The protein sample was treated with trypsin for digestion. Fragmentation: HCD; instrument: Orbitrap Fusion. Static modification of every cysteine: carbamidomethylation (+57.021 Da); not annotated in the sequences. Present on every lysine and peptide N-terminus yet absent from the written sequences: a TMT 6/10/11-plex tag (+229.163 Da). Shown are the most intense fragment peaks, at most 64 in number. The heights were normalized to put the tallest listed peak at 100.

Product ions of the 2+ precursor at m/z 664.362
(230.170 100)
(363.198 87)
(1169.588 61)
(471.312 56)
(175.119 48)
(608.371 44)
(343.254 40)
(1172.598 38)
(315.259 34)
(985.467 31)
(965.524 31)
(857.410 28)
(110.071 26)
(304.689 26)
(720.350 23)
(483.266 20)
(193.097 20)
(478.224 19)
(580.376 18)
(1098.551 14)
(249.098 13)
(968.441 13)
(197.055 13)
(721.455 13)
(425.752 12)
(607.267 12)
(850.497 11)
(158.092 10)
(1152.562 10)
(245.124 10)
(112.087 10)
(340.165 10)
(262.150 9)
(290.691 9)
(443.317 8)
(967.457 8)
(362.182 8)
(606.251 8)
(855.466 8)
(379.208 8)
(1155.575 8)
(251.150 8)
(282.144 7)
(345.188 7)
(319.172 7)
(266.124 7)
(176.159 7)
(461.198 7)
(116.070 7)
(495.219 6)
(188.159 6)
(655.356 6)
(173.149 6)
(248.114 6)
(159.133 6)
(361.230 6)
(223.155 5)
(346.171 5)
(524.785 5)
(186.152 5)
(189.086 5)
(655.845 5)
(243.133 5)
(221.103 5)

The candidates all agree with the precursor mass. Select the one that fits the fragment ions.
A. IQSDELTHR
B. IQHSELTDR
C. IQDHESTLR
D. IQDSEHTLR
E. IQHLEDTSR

Choice E (IQHLEDTSR). Matched b and y ions: 6 for A, 7 for B, 5 for C, 6 for D and 17 for E.

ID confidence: 99%
Matched peaks:
tag ion 230.170
y3 363.198
b2 471.312
y1 175.119
b3 608.371
b1 343.254
a1 315.259
y8 985.467
b6 965.524
y7 857.410
immonium H 110.071
y6 720.350
b6++ 483.266
y4 478.224
a3 580.376
y8-NH3 968.441
b4 721.455
b5++ 425.752
y5 607.267
b5 850.497
y1-NH3 158.092
y2-NH3 245.124
immonium R-NH3 112.087
y2 262.150
a2 443.317
y8-H2O 967.457
internal-QHL 379.208
internal-HL 251.150
y3-H2O 345.188
internal-QH 266.124
y4-NH3 461.198
internal-HLED 495.219
parent-H2O++ 655.356
b4++ 361.230
internal-HL-CO 223.155
y3-NH3 346.171
b7-H2O++ 524.785
internal-TS 189.086
parent-NH3++ 655.845
internal-LE 243.133